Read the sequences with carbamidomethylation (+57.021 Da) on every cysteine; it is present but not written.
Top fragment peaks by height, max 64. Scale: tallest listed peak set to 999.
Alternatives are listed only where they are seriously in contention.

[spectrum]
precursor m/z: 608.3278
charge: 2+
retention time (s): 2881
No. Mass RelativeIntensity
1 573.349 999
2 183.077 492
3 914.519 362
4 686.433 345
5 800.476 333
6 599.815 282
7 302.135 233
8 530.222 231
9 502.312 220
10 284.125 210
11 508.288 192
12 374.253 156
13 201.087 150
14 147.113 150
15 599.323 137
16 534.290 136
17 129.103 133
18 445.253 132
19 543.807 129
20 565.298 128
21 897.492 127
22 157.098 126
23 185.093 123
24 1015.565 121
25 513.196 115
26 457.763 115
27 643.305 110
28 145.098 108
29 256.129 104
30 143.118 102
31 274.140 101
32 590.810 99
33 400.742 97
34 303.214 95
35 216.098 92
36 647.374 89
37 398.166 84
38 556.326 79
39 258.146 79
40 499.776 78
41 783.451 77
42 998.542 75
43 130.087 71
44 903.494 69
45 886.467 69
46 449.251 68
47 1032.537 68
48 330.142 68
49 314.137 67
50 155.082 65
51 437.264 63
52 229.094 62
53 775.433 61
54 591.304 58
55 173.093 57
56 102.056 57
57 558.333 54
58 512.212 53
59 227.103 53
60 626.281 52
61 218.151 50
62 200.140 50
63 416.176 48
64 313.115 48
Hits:
* (ac)-SATNNIAQARK (secure)
Modifications: acetylation on the N-terminus
Molecular formula: C49H86N18O18
Calculated mass: 1214.6367 Da
Precursor mass error: +3.5 ppm
Bond coverage: 10 of 10
Source protein: Guanine nucleotide-binding protein G(I)/G(S)/G(O) subunit gamma-7 (GNG7, O60262)
Residues: 2-12
Taxon: Homo sapiens
Observed mass: 1214.641 Da
Stretches of unproven order: none
Matched peaks: y1 at 147.11; y2 at 303.21; y3 at 374.25; y4 at 502.31; y5 at 573.35; y6 at 686.43; y7 at 800.48; y7²⁺ at 400.74; y8 at 914.52; y8²⁺ at 457.76; y9 at 1015.57; y9²⁺ at 508.29; y10²⁺ at 543.81; b2 at 201.09; b3 at 302.14; b4 at 416.18; b5 at 530.22; b6 at 643.31; y1-H2O at 129.10; y1-NH3 at 130.09; y5-NH3 at 556.33; y7-NH3 at 783.45; y8-NH3 at 897.49; y8-NH3²⁺ at 449.25; y9-NH3 at 998.54; y9-NH3²⁺ at 499.78; b2-H2O at 183.08; b3-H2O at 284.13; b4-H2O at 398.17; b5-H2O at 512.21; b5-NH3 at 513.20; b6-NH3 at 626.28; a1 at 102.06; a2 at 173.09; a3 at 274.14; parent-H2O²⁺ at 599.32; parent-NH3²⁺ at 599.82; int TN at 216.10; int NN at 229.09; int TNN at 330.14

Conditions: Source organism: Homo sapiens. Sample conditions: material: colorectal tissue, microdissected cells (FFPE); clinical group: normal mucosa. Proteolysis: trypsin. The spectra were recorded with HCD fragmentation.